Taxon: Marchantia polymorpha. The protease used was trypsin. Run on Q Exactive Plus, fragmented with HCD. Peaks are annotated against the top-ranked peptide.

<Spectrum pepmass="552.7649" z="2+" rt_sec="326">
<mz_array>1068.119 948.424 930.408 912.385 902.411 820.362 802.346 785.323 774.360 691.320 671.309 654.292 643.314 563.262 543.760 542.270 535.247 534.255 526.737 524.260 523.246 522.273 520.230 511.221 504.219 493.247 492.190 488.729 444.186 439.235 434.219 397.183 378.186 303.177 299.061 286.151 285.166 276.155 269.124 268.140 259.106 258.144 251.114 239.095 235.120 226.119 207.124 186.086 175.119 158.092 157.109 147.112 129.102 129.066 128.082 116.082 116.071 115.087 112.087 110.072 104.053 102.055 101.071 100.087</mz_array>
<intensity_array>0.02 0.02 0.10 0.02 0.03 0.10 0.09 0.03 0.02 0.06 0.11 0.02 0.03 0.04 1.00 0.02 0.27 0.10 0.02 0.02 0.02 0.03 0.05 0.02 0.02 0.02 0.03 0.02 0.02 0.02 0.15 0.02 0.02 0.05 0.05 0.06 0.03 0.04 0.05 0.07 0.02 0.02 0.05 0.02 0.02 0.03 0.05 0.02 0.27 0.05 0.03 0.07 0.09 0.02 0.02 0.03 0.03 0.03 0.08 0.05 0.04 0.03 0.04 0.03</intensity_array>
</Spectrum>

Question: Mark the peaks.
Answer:
| m/z | ion |
|---|---|
| 175.119 | y1 |
| 303.177 | y2 |
| 434.219 | y3 |
| 563.262 | y4 |
| 691.320 | y5 |
| 820.362 | y6 |
| 488.729 | y7++ |
| 285.166 | b2 |
| 542.270 | b4 |
| 671.309 | b5 |
| 802.346 | b6 |
| 930.408 | b7 |
| 157.109 | y1-H2O |
| 158.092 | y1-NH3 |
| 286.151 | y2-NH3 |
| 268.140 | b2-NH3 |
| 397.183 | b3-NH3 |
| 524.260 | b4-H2O |
| 654.292 | b5-NH3 |
| 785.323 | b6-NH3 |
| 101.071 | a1 |
| 643.314 | a5 |
| 774.360 | a6 |
| 902.411 | a7 |
| 543.760 | prec-H2O++ |
| 102.055 | imm. E |
| 104.053 | imm. M |
| 112.087 | imm. R-NH3 |

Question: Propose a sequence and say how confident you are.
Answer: QREQEMQR
Match probability: 0.99